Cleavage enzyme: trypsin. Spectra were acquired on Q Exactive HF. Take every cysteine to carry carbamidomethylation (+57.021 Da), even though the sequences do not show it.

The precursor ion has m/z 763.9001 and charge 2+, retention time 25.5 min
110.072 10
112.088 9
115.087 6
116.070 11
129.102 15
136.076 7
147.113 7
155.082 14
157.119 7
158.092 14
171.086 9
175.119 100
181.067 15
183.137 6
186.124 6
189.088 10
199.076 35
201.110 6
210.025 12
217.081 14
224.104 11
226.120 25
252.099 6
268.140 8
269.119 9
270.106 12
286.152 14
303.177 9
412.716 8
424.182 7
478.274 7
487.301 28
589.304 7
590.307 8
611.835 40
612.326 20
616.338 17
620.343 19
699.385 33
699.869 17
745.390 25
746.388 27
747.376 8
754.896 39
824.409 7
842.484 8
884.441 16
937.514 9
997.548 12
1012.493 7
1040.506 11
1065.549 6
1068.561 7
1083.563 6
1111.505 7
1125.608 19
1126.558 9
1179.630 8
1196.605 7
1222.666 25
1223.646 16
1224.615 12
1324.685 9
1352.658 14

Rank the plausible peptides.
ESAPGALREEALQR
Confidence: 0.99

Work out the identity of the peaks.
* 112.09 = Imm-R-NH3
* 155.08 = int. PG
* 158.09 = y1-NH3
* 175.12 = y1
* 189.09 = a2
* 217.08 = b2
* 226.12 = int. APG
* 270.11 = b3-H2O
* 286.15 = y2-NH3
* 303.18 = y2
* 424.18 = b5-H2O
* 487.30 = y4
* 611.84 = y11-NH3²⁺
* 616.34 = y5
* 620.34 = y11²⁺
* 699.39 = y13²⁺
* 745.39 = y6
* 754.90 = precursor-H2O²⁺
* 884.44 = y7-NH3
* 997.55 = y8-NH3
* 1040.51 = b10
* 1068.56 = y9-NH3
* 1125.61 = y10-NH3
* 1222.67 = y11-NH3
* 1224.62 = b12
* 1324.69 = a13
* 1352.66 = b13

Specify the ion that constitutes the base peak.
Identity of m/z 175.119: y1 - the last residue (R), charge 1+.

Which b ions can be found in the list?
b2, b10, b12 and b13.

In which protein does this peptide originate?
Glutathione hydrolase 7 (Ggt7, Q99JP7), residues 207 to 220.

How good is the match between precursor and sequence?
The expected m/z is 763.8997, making the error +0.5 ppm.